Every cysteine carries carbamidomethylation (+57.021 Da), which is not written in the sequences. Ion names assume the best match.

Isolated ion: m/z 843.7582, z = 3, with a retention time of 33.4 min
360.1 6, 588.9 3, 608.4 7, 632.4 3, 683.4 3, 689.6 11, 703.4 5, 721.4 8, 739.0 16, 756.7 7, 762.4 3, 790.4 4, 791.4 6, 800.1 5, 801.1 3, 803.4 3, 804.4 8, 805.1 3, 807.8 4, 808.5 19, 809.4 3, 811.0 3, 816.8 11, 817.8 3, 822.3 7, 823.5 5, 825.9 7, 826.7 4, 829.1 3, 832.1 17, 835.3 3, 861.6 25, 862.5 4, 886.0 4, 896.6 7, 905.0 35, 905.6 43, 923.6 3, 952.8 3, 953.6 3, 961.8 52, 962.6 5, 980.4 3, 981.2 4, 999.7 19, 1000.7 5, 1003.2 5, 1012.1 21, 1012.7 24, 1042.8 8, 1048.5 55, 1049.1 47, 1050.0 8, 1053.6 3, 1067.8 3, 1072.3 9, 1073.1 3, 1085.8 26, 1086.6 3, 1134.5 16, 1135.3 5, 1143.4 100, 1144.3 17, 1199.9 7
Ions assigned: [(360.1, "b3"), (588.9, "y12 2+"), (632.4, "y13 2+"), (683.4, "y7"), (689.6, "y14 2+"), (703.4, "b6-H2O"), (721.4, "b6"), (739.0, "y15 2+"), (790.4, "b7-H2O"), (804.4, "y16 2+"), (808.5, "b7"), (809.4, "b7 M+1"), (861.6, "y17 2+"), (905.0, "y18 2+"), (961.8, "y19 2+"), (1012.1, "y20 2+"), (1053.6, "b9"), (1085.8, "y21 2+"), (1143.4, "y22 2+")]
Interpretation: MIDFTLSNMVNSGISHVGVVGSHK, 99%
Mods: none
Precursor mass error: +0.5 ppm
Cleavages seen: 12 of 23
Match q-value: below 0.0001
Source protein: Glucose-1-phosphate adenylyltransferase subunit GlgD (glgD, A0AAC9QTD6)
Location: 38-61
Precursor neutral mass: 2528.253 Da

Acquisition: Origin (species): Eubacterium limosum. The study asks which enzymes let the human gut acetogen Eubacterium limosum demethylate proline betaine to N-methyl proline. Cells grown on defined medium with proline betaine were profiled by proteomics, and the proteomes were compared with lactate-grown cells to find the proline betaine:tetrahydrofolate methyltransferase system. Recorded for this sample: strain: ATCC 8486; material: cells; medium: defined medium with 50 mM proline betaine; treatment: growth substrate proline betaine. Digestion enzyme: trypsin. Instrument of acquisition: Orbitrap Fusion. Fragments were measured at unit resolution, so match them within 0.5 m/z.